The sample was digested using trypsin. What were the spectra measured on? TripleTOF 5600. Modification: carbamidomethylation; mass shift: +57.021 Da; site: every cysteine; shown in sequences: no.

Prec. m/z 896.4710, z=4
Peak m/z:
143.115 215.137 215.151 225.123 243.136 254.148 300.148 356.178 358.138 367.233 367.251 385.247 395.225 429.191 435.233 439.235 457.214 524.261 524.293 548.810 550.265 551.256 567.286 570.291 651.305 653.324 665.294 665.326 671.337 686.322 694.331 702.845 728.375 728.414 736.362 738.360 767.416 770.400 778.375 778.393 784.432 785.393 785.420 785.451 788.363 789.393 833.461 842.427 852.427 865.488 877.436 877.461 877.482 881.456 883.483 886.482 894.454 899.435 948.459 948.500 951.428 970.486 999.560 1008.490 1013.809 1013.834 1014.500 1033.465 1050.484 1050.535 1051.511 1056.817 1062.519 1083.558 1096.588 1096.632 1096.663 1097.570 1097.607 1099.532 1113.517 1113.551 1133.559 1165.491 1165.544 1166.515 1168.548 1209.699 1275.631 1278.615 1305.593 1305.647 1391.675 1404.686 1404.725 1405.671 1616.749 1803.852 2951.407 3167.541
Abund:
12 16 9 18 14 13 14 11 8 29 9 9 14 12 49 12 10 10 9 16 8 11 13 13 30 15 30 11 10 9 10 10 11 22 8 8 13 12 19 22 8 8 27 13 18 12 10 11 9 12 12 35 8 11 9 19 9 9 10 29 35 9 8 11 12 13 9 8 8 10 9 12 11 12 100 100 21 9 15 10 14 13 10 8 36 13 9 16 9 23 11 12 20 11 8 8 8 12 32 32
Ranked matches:
1) HAGDLGNIVANADGVAEVTLVDNQIPLTGPNSVVGR: 0.99
Molecular formula: C153H252N46O53 | Precursor error: +3.1 ppm | Measured neutral mass: 3581.855 Da | Residues whose order the peaks leave open: H1-G6, D13-G14, E17-V18, T19-L20, V21-Q24, P30-R36
Fragment assignments:
728.414: y7
785.420: y8
886.482: y9
999.560: y10
1096.632: y11
548.810: y11++
1209.699: y12
833.461: y16++
551.256: b6
665.294: b7
778.393: b8
877.461: b9
439.235: b9++
948.500: b10
1062.519: b11
1133.559: b12
567.286: b12++
1305.593: b14
653.324: b14++
1404.686: b15
702.845: b15++
738.360: b16++
852.427: b18++
767.416: y8-H2O
435.233: y9-NH3++
694.331: b15-NH3++
358.138: int DNQ